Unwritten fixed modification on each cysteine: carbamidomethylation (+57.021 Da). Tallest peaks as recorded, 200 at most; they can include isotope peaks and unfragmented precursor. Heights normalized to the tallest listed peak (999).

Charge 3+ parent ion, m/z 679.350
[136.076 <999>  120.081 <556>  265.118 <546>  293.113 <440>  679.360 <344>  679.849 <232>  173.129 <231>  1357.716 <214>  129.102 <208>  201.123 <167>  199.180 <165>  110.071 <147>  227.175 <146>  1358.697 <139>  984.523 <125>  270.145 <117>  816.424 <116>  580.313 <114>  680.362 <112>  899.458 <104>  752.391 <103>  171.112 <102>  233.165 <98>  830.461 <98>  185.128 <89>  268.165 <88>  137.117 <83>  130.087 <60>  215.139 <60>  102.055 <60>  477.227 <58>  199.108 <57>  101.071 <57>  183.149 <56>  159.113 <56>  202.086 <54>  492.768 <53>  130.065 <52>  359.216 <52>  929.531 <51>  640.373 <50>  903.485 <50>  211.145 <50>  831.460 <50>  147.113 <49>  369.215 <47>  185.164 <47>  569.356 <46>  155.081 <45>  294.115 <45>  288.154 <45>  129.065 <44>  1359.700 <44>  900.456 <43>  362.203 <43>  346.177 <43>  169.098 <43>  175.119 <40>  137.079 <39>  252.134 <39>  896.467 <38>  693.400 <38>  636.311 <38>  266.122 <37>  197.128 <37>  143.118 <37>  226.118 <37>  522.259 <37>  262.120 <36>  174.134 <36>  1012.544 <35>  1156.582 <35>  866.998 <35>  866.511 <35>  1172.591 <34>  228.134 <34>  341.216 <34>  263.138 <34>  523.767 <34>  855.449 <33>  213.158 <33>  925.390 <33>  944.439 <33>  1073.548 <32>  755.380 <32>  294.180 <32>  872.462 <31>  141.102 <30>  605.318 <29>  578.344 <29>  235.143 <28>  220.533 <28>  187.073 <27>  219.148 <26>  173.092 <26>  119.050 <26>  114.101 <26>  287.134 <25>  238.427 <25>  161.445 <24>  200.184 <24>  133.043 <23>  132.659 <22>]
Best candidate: YEISSVPTFLFFKN[+0.9840]SQK 0.95
Elemental formula: C97H142N20O28 | Backbone bonds with an ion: 10 of 16 | Source protein: Glutaredoxin-3 (GLRX3, O76003) | Location: 80-96 | Observed mass: 2035.028 Da | Order not fixed by the main ion series: Y1-E2, I3-V6, P7-T8, S15-Q16
Matched peaks:
mz,ion
101.071,imm. Q
102.055,imm. E
120.081,imm. F
129.102,y1-H2O
130.087,y1-NH3
136.076,imm. Y
137.079,imm. Y M+1
147.113,y1
171.112,PT-CO internal
173.092,y3-NH3++
173.129,IS-CO internal
174.134,IS-CO internal M+1
197.128,VP internal
199.108,PT internal
201.123,IS internal
265.118,a2
266.122,a2 M+1
270.145,ISS-H2O internal
288.154,ISS internal
293.113,b2
294.115,b2 M+1
346.177,PTF internal
362.203,y3
477.227,y4
580.313,y9++
605.318,y5
752.391,y6
872.462,y15++
899.458,y7
900.456,y7 M+1
1012.544,y8
1357.716,y11

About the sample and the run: Sample: Homo sapiens. Recorded for this sample: material: formalin-fixed paraffin-embedded tumor tissue; clinical group: diffuse large B-cell lymphoma; mixed: patient tumor and super-SILAC cell line standard; extract: tryptic peptides, strong anion exchange fractionation. Proteins were subjected to digestion with trypsin. Acquired with HCD fragmentation.